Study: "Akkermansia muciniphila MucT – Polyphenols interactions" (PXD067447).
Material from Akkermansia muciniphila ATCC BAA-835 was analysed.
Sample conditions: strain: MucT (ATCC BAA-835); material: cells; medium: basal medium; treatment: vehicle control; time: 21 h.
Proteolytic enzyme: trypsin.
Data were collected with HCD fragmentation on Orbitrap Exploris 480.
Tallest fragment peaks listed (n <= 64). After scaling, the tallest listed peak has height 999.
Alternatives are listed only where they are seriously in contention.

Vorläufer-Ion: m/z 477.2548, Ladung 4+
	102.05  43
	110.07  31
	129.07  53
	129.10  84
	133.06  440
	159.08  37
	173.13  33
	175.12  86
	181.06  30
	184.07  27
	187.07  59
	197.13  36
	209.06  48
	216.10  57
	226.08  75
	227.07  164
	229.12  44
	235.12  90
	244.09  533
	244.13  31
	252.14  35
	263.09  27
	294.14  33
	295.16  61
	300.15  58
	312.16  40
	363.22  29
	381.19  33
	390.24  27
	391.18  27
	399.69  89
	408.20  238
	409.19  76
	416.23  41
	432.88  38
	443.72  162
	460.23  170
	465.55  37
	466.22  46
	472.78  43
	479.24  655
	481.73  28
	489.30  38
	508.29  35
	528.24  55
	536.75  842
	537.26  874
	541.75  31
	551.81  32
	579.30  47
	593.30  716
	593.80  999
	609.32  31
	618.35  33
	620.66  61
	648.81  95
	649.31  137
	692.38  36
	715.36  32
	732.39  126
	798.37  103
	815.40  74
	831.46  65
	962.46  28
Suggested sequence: unidentified
Precursor neutral mass: 1904.990 Da